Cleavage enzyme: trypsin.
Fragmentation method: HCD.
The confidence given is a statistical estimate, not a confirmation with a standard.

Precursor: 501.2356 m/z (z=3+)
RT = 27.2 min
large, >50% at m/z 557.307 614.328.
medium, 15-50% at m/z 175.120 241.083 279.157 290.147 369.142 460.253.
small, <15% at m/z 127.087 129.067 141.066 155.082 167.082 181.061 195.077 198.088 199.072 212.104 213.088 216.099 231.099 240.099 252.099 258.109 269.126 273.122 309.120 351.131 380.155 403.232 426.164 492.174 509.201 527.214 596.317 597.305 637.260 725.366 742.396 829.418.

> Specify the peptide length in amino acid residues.
14 residues in total.

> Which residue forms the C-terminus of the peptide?
Arginine [R].

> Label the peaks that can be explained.
m/z 175.120: y1
m/z 290.147: y2
m/z 403.232: y3
m/z 460.253: y4
m/z 557.307: y5
m/z 279.157: y5(2+)
m/z 614.328: y6
m/z 829.418: y8
m/z 273.122: y2-NH3
m/z 596.317: y6-H2O
m/z 597.305: y6-NH3
m/z 725.366: y7-NH3
m/z 241.083: b2-H2O
m/z 369.142: b3-H2O
m/z 426.164: b4-H2O
m/z 527.214: b5-H2O
m/z 231.099: a2
m/z 127.087: internal GP-CO
m/z 155.082: internal GP
m/z 198.088: internal QS-H2O
m/z 212.104: internal GPG
m/z 216.099: internal QS
m/z 240.099: internal EQ-H2O
m/z 258.109: internal EQ

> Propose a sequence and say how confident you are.
1) EEQGTQSQGPGLDR (0.98)

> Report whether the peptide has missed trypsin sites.
No missed sites.

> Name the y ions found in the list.
y1, y2, y3, y4, y5, y6 and y8.

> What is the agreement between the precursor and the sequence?
A theoretical m/z of 501.2341 puts the error at +3.0 ppm.

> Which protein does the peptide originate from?
Potassium voltage-gated channel subfamily A member 5 (KCNA5, P22460), residues 537 to 550.